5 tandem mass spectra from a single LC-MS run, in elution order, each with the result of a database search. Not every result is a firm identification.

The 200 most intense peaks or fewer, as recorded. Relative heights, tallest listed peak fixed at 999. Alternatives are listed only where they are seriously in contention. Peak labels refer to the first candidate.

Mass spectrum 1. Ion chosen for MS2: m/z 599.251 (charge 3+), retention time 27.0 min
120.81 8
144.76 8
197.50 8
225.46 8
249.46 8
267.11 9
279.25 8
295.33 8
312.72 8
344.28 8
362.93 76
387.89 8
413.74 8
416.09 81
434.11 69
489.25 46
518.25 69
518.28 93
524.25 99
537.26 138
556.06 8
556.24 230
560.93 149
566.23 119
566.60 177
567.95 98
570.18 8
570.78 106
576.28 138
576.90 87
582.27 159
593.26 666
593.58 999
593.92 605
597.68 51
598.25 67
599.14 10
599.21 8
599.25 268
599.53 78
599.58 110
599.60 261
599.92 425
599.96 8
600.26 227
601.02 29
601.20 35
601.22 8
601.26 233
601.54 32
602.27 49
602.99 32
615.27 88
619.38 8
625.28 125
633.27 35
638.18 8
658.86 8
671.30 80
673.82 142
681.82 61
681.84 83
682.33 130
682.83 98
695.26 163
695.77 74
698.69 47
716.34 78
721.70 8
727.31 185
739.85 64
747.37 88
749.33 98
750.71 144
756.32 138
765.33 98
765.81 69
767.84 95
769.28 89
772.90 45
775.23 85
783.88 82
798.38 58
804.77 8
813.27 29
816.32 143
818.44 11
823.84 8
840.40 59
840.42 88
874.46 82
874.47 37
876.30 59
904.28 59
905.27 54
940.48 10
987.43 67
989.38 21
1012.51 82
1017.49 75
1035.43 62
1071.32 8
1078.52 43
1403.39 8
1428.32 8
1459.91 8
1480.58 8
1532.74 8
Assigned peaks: prec-NH3+++ = 593.58, prec-H2O+++ = 593.26, prec-NH3+++ 13C = 593.92, prec+++ = 599.25, y13+++ = 556.24, prec-H3PO4+++ = 566.60, b11-H2O++ = 695.26, b13-H2O++ = 816.32, y12-H2O++ = 756.32, prec+++ 13C = 599.58, y12++ = 765.33, y5-H2O = 615.27, b6 = 775.23, y7 = 874.46, b3-H2O = 416.09, y12-H3PO4++ = 716.34, b11-NH3++ = 695.77, b3 = 434.11, y4 = 518.25, y11++ = 681.82, b7-H2O = 904.28, y5 = 633.27, b2 = 267.11
Assignment: EHS[+79.9663]PDEFIKDEQNK - 0.90
Chemical formula: C73H111N20O31P
Intensity explained: 44%
Protein match: N-myc-interactor (NMI, Q13287)
Protein positions: 14-27

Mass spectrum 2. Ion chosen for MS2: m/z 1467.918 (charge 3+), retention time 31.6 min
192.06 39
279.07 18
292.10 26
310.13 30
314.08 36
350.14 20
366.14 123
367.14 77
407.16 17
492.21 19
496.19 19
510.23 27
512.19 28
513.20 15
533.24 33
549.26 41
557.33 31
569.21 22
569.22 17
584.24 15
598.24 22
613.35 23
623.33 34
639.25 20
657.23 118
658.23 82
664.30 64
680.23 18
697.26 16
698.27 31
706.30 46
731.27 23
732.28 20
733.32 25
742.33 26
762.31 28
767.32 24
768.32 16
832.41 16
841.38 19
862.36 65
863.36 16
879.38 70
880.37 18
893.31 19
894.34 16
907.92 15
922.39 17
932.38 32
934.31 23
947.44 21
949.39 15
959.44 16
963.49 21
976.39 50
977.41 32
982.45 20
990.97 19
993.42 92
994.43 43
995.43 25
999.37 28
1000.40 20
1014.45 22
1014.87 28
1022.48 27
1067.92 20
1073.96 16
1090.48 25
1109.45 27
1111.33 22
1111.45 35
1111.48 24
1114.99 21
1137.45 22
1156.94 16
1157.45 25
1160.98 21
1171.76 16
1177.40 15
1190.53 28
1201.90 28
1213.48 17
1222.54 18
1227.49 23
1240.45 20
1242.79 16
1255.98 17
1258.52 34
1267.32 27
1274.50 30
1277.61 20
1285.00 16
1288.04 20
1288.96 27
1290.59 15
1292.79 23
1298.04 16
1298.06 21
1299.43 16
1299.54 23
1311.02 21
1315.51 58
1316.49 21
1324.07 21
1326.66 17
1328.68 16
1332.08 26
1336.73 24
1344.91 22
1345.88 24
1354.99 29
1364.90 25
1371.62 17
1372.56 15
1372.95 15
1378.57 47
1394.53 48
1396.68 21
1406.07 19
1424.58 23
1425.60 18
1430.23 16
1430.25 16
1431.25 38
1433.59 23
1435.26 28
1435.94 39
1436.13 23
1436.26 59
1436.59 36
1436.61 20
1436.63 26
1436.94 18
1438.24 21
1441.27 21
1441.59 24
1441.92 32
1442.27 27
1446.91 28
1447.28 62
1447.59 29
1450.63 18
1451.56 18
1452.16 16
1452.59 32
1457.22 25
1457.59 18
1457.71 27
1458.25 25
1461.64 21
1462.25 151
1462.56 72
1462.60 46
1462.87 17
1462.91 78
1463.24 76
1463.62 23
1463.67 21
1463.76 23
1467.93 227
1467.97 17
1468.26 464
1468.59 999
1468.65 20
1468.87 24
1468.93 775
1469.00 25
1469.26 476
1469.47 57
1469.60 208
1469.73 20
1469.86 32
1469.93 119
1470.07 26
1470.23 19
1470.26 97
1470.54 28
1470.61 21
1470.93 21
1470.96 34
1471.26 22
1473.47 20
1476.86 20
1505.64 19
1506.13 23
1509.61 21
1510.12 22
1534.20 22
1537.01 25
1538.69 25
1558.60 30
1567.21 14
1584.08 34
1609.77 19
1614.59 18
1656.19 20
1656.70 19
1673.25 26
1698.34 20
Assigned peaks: prec+++ 13C2 = 1468.59, prec+++ 13C3 = 1468.93, prec+++ 13C = 1468.26, prec+++ = 1467.93, prec-NH3+++ = 1462.25, b9 = 993.42, b8 = 879.38, b8-NH3 = 862.36, b6 = 664.30, b9-NH3 = 976.39, prec-NH3+++ 13C = 1462.60, b5 = 549.26, y9 = 1111.45, prec-H3PO4+++ = 1435.26, y4 = 510.23, b7-H2O = 733.32, b10 = 1090.48, y6 = 767.32, b20-NH3++ = 1114.99, y5 = 639.25, y4-H2O = 492.21, b22-H2O++ = 1222.54, b8-NH3 13C = 863.36, y6 13C = 768.32, y19++ = 1156.94
Assignment: QSGLYDSQNPPTVNNC[+57.0215]AQDRESPDGSY[+79.9663]TEEQSQESEM[+15.9949]K - 0.15 or QSGLYDSQNPPTVNNC[+57.0215]AQDRESPDGSYTEEQS[+79.9663]QESEM[+15.9949]K - 0.15 or QSGLYDSQNPPTVNNC[+57.0215]AQDRES[+79.9663]PDGSYTEEQSQESEM[+15.9949]K - 0.10 or QSGLYDSQNPPTVNNC[+57.0215]AQDRESPDGS[+79.9663]YTEEQSQESEM[+15.9949]K - 0.10
The site of the modification is ambiguous.

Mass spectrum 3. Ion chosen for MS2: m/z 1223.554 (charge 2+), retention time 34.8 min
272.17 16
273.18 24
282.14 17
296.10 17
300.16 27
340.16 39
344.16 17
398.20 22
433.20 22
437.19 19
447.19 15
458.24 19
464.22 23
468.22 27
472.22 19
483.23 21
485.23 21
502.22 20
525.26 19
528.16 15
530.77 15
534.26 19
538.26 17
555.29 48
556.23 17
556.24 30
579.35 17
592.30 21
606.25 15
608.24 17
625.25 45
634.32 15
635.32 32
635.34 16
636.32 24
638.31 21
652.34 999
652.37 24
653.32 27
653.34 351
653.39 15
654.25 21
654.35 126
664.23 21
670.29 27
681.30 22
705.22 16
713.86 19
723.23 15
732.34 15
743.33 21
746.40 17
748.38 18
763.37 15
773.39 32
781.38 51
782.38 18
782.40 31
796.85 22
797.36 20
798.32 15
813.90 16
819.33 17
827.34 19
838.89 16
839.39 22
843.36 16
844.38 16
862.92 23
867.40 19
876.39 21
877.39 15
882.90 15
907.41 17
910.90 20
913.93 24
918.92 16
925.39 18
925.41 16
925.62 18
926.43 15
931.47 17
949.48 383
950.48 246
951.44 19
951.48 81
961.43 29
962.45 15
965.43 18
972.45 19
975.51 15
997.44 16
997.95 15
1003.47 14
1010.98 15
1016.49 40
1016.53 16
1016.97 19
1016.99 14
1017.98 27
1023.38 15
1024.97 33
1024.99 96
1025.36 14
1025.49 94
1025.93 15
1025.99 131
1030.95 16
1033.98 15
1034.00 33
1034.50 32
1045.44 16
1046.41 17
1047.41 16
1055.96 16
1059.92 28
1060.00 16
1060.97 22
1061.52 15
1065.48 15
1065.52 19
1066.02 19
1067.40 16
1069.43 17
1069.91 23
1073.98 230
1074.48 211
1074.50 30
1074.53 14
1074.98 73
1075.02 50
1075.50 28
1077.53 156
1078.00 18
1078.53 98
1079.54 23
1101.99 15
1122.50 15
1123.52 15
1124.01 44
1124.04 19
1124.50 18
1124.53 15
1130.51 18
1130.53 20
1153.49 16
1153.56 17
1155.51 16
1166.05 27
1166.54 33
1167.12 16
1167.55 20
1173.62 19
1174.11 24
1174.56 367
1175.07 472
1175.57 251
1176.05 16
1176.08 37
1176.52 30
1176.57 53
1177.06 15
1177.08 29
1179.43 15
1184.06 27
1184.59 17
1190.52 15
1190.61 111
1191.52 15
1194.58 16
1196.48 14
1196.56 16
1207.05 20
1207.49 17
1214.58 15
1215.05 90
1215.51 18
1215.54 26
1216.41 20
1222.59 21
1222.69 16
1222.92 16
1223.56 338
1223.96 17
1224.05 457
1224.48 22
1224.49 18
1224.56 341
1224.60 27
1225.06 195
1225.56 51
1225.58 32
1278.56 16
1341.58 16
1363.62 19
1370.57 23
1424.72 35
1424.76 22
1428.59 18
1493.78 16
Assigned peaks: y6 = 652.34, prec-H3PO4++ 13C = 1175.07, prec++ 13C = 1224.05, y9 = 949.48, prec-H3PO4++ = 1174.56, y6 13C = 653.34, prec++ 13C2 = 1224.56, prec++ = 1223.56, prec-H3PO4++ 13C2 = 1175.57, y9 13C = 950.48, y21++ = 1073.98, y21++ 13C = 1074.48, prec++ 13C3 = 1225.06, y10 = 1077.53, y21-H3PO4++ 13C2 = 1025.99, y6 13C2 = 654.35, y11 = 1190.61, y21-H3PO4++ = 1024.99, y21-H3PO4++ 13C = 1025.49, prec-NH3++ = 1215.05, y9 13C2 = 951.48, y21++ 13C2 = 1074.98, y7 = 781.38, y5 = 555.29, prec-H3PO4++ 13C3 = 1176.08, y13 = 1424.72, y6-NH3 = 635.32, y18++ = 961.43, b3 = 300.16, y6-NH3 13C = 636.32, y17++ = 910.90, y4 = 458.24, b6 = 525.26, y7 13C = 782.38, b3-H2O = 282.14, y9-H2O = 931.47, y5-NH3 = 538.26, y2 = 272.17, y6-H2O = 634.32, y21-NH3++ = 1065.48, y7-H2O = 763.37, y22++ = 1123.52, y22-H3PO4++ = 1074.53
Assignment: AEVPGATGGDS[+79.9663]PHLQPAEPPGEPR - 0.90
Chemical formula: C101H157N30O39P
Intensity explained: 66%
Protein match: Myelin expression factor 2 (MYEF2, Q9P2K5)
Protein positions: 7-30

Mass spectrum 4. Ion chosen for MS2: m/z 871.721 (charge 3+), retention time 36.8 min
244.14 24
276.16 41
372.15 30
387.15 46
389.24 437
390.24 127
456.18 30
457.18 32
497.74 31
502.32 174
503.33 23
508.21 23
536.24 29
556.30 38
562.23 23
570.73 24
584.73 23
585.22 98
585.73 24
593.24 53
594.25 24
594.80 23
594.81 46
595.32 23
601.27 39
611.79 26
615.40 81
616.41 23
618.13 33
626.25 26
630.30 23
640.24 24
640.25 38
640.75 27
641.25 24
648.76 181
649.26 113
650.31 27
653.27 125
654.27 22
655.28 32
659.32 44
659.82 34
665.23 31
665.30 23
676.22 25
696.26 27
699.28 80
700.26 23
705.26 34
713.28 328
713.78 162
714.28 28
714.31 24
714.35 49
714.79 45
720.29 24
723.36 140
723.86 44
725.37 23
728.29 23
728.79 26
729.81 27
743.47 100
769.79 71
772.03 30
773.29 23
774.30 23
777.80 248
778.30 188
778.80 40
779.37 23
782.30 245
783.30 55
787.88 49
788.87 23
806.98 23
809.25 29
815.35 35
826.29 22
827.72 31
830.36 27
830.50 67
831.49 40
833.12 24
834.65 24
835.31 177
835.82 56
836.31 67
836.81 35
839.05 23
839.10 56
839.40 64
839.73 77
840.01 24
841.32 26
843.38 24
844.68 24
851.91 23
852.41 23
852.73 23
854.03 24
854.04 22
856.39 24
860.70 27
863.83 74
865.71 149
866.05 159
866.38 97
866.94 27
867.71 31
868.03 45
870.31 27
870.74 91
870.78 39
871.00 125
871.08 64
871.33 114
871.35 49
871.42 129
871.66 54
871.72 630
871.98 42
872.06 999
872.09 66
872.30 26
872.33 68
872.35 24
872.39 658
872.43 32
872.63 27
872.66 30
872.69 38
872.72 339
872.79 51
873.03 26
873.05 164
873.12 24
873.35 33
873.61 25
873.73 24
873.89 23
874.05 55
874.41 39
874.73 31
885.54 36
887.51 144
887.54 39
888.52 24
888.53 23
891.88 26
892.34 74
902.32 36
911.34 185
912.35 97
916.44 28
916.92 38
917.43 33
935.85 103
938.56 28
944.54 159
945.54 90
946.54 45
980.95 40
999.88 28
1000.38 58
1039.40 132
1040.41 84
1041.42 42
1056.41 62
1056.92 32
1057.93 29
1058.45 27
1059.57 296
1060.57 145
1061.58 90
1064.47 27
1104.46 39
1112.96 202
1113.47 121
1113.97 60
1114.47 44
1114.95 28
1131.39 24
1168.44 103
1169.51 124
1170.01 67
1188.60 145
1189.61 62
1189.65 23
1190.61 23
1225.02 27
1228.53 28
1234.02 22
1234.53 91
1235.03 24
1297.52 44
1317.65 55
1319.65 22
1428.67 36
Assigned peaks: prec+++ 13C = 872.06, prec+++ = 871.72, y3 = 389.24, b11++ = 713.28, y10 = 1059.57, b12++ = 777.80, b6 = 782.30, b19++ = 1112.96, b12++ 13C = 778.30, b7 = 911.34, b10++ = 648.76, b13++ = 835.31, y4 = 502.32, b11++ 13C = 713.78, prec-H2O+++ 13C = 866.05, y9 = 944.54, prec-H2O+++ = 865.71, y11 = 1188.60, y10 13C = 1060.57, y8 = 887.51, y13++ = 723.36, b8 = 1039.40, y3 13C = 390.24, b5 = 653.27, b20++ = 1169.51, b10++ 13C = 649.26, b16++ = 935.85, b9 = 1168.44, y6 = 743.47, prec-H2O+++ 13C2 = 866.38, b7 13C = 912.35, y9 13C = 945.54, y10 13C2 = 1061.58, b8 13C = 1040.41, y5 = 615.40, b15++ = 892.34, b14++ = 863.83, b20++ 13C = 1170.01, y7 = 830.50, y11 13C = 1189.61, b18++ = 1056.41, b17++ 13C = 1000.38, b6 13C = 783.30, y12 = 1317.65, y13-H2O++ = 714.35, y14++ = 787.88, y11++ = 594.81, internal-EEQ = 387.15, y9 13C2 = 946.54, y12++ = 659.32, y13++ 13C = 723.86, b8 13C2 = 1041.42, y2 = 276.16, y17++ = 980.95, y7 13C = 831.49, b12++ 13C2 = 778.80, b19-NH3++ = 1104.46, y13-NH3 = 1428.67, y12++ 13C = 659.82, b18++ 13C = 1056.92, b7++ = 456.18, y16++ = 916.44, b17++ = 999.88, b21-H2O++ = 1225.02, y8 13C = 888.52, b2 = 244.14, b10-NH3++ = 640.24, y15-NH3++ = 843.38, y11++ 13C = 595.32, y5 13C = 616.41, y14-NH3++ = 779.37, b9++ = 584.73, prec-H3PO4+++ = 839.05, y15++ = 851.91, y11 13C2 = 1190.61, b5 13C = 654.27, b21++ = 1234.02
Assignment: SRS[+79.9663]IEEEQEQEEDGGSQLILEK - 0.65 or S[+79.9663]RSIEEEQEQEEDGGSQLILEK - 0.35
The site of the modification is ambiguous.
Protein match: Matrix-remodeling-associated protein 5 (MXRA5, Q9NR99)
Protein positions: 289-310

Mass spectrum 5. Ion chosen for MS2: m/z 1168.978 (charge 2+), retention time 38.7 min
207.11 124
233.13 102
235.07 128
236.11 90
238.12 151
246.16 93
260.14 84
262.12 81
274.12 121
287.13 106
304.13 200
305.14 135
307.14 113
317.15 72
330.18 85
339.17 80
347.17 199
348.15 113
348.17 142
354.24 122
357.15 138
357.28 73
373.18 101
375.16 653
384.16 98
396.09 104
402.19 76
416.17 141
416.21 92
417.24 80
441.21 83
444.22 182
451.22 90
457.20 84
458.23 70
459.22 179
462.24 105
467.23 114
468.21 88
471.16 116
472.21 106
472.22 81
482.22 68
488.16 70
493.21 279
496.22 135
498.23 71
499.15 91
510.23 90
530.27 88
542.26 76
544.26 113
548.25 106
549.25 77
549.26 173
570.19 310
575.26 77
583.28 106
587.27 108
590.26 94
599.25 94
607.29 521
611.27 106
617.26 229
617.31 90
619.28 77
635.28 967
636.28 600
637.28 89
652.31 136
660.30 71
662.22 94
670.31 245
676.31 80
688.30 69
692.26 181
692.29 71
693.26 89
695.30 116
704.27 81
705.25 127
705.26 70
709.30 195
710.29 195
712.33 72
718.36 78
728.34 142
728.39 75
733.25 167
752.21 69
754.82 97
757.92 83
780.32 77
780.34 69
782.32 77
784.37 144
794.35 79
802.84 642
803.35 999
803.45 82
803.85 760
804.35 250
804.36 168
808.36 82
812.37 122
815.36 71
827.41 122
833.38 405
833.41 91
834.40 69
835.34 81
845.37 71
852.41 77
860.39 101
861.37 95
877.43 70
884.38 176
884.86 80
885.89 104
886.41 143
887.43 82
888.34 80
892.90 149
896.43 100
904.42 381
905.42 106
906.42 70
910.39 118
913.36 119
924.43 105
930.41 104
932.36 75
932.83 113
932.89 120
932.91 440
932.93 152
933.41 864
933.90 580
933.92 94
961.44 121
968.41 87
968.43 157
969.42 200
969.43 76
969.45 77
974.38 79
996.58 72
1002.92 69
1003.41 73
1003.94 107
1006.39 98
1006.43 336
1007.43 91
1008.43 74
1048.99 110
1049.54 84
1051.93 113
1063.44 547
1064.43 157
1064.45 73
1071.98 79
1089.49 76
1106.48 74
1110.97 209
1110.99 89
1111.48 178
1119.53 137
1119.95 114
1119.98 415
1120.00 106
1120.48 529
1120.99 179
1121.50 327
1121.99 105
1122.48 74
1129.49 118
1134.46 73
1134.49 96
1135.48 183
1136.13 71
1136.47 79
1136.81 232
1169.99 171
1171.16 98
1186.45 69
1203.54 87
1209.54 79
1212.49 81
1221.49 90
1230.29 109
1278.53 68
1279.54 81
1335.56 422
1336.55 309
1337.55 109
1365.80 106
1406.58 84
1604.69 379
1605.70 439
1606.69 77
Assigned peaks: y17++ 13C = 803.35, b6-H3PO4 = 635.28, y19++ 13C = 933.41, y17++ 13C2 = 803.85, b4-H3PO4 = 375.16, y17++ = 802.84, b6-H3PO4 13C = 636.28, y10 = 1063.44, prec-H3PO4++ 13C = 1120.48, y19++ = 932.91, y17 13C = 1605.70, y14 = 1335.56, prec-H3PO4++ = 1119.98, b8-H3PO4 = 833.38, b9-H3PO4 = 904.42, y17 = 1604.69, y9 = 1006.43, b5 = 570.19, y17++ 13C3 = 804.35, b3-H3PO4 = 304.13, y6 = 709.30, y4-H2O = 444.22, y6-NH3 = 692.26, internal-PYPT = 459.22, prec-H3PO4++ 13C2 = 1120.99, y18++ = 884.38, y5 = 549.26, b6 = 733.25, y20++ = 968.43, b10-H3PO4 = 961.44, b8-H2O = 913.36, y15-NH3++ = 695.30, y2-NH3 = 287.13, y12++ = 611.27, b9-H3PO4 13C = 905.42, y4 = 462.24, y11 = 1134.49, y9 13C = 1007.43, y12 = 1221.49, y6-NH3 13C = 693.26, y15 = 1406.58, b5-H3PO4 = 472.22, y13 13C = 1279.54, y17-NH3++ = 794.35, y9 13C2 = 1008.43, y10 13C = 1064.45, a6 = 705.26, b9-H3PO4 13C2 = 906.42, y7 = 780.34, y21-H2O++ = 1002.92, y13 = 1278.53
Assignment: S[+79.9663]FSAPYPTAGGSAGPEAC[+57.0215]SSAER - 0.80 or SFS[+79.9663]APYPTAGGSAGPEAC[+57.0215]SSAER - 0.20
The site of the modification is ambiguous.
Protein match: Dapper homolog 3 (DACT3, Q96B18)
Protein positions: 186-208

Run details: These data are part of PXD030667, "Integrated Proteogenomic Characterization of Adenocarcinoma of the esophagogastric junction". The sample material stems from Homo sapiens. Tissue ground in liquid nitrogen, Triton X-100 lysis, TCA precipitation, trypsin digestion; IMAC phosphopeptide enrichment for phosphoproteome; nanoElute nanoLC on 25 cm C18 column, timsTOF Pro in PASEF mode. Digestion was done with trypsin.